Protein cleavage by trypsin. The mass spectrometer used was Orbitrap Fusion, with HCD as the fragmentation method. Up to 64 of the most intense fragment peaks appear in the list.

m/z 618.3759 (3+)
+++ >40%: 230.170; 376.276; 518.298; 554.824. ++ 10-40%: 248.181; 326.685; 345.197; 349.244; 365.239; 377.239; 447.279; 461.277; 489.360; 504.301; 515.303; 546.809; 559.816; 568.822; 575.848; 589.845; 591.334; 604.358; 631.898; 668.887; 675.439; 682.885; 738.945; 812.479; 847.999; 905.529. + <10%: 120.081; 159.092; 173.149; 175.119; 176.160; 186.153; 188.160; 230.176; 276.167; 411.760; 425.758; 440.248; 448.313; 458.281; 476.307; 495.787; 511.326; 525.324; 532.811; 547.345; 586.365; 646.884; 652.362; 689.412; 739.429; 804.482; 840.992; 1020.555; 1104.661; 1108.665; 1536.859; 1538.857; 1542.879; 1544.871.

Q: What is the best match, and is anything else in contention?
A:
  [TMT6plex]-FVDK[TMT6plex]TEWIK[TMT6plex] - 99%

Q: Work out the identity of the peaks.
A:
* 376.276 = y1
* 489.360 = y2
* 675.439 = y3
* 804.482 = y4
* 905.529 = y5
* 631.898 = y6++
* 689.412 = y7++
* 738.945 = y8++
* 377.239 = b1
* 476.307 = b2
* 591.334 = b3
* 525.324 = b5++
* 589.845 = b6++
* 682.885 = b7++
* 739.429 = b8++
* 349.244 = a1
* 448.313 = a2
* 120.081 = F immonium
* 159.092 = W immonium
* 230.170 = cleaved tag

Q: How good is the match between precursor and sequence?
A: Theoretical m/z 618.3762; mass error -0.5 ppm.

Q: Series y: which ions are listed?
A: y1, y2, y3, y4, y5, y6, y7 and y8.

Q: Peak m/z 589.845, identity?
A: m/z 589.845: b6++, the first 6 residues (FVDKTE), charge 2+.

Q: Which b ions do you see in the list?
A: b1, b2, b3, b5, b6, b7 and b8.